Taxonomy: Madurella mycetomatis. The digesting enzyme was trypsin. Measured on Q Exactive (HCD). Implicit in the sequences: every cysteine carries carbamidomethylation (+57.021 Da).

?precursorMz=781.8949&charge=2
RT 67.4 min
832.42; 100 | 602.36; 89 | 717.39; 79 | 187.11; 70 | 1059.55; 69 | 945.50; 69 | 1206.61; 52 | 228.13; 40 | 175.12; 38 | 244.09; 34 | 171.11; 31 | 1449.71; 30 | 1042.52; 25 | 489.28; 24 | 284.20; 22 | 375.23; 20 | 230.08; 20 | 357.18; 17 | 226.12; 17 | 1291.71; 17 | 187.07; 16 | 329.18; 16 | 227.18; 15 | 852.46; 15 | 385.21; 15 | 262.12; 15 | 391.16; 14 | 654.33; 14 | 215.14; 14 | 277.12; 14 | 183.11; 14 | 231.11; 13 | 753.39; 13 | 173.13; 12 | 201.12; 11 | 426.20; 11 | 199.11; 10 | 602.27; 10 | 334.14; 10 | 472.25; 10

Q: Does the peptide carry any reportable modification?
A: The answer is yes: deamidation on N8.

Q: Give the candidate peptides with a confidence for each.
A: IGGEFNLN(deam)DLNSLR
Reliability: 0.99

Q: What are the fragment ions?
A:
b2	171.11
internal-SL-CO	173.13
y1	175.12
internal-SL-H2O	183.11
internal-GE	187.07
internal-SL	201.12
b3	228.13
internal-GGE	244.09
internal-FN	262.12
internal-EF	277.12
a4	329.18
internal-GEF	334.14
b4	357.18
y3	375.23
internal-EFN	391.16
y4-NH3	472.25
y4	489.28
y5	602.36
y6	717.39
y7	832.42
y8	945.50
y9-NH3	1042.52
y9	1059.55
y10	1206.61
y13	1449.71